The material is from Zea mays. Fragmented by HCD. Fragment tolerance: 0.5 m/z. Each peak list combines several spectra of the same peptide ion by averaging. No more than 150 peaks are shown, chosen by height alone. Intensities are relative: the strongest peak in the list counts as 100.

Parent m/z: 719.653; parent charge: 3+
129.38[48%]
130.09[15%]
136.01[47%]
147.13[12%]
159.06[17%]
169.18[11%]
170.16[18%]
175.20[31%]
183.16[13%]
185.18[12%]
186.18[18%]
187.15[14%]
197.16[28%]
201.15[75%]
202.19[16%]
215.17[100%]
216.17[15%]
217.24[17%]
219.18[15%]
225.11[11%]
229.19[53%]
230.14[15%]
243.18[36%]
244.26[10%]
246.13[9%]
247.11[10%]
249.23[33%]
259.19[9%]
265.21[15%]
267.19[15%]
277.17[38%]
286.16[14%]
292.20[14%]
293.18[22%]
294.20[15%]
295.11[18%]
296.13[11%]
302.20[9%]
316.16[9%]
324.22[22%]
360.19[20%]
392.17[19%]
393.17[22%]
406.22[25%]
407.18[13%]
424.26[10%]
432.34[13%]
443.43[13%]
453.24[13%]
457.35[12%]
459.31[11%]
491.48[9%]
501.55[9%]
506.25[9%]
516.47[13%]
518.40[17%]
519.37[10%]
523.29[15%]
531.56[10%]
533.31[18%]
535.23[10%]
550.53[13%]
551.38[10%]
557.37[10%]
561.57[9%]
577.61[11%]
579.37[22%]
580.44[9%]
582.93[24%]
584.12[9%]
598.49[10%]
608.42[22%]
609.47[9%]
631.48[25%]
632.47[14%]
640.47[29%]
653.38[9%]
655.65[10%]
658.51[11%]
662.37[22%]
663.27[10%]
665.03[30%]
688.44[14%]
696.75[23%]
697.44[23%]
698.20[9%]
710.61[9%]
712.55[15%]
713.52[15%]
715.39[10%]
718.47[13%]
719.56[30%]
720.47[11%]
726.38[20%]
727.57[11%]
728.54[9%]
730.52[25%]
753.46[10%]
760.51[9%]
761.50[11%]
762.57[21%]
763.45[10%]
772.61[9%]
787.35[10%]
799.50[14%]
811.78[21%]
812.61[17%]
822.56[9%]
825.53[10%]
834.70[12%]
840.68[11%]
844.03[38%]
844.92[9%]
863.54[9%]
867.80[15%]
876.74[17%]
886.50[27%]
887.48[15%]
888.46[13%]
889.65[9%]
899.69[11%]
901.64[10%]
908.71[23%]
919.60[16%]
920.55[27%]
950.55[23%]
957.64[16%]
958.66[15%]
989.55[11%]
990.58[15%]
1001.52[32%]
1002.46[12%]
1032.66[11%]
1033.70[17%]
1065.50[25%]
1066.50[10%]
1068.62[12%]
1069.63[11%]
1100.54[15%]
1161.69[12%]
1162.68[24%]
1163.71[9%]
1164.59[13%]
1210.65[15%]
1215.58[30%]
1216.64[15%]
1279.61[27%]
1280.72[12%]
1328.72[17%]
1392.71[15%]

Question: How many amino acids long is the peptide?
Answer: 17 amino acid residues.

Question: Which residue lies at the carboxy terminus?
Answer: The residue is arginine (R).

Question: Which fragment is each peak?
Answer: 136.01 -> imm. Y | 159.06 -> imm. W | 175.20 -> y1 | 215.17 -> a2 | 243.18 -> b2 | 393.17 -> y3 | 533.31 -> y8^2+ | 579.37 -> y4 | 580.44 -> y4 isotope | 582.93 -> y9^2+ | 640.47 -> y10^2+ | 726.38 -> y5 | 727.57 -> y5 isotope | 762.57 -> y12^2+ | 844.03 -> y13^2+ | 863.54 -> y6 | 908.71 -> y14^2+ | 950.55 -> y7 | 1065.50 -> y8 | 1066.50 -> y8 isotope | 1164.59 -> y9 | 1279.61 -> y10 | 1280.72 -> y10 isotope | 1392.71 -> y11

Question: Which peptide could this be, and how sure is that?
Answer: EIVEYMLDVDSHM[+15.9949]WSMR
Probability correct: 95%

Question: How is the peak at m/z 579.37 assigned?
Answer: The ion at m/z 579.37 is y4, corresponding to the last 4 residues (WSMR), charge 1+.

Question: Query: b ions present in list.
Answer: b2.

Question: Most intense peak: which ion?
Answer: The ion a2 gives the peak at m/z 215.17; it corresponds to the first 2 residues (EI), charge 1+, minus CO.

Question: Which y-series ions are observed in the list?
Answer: y1, y3, y4, y5, y6, y7, y8, y9, y10, y11, y12, y13 and y14.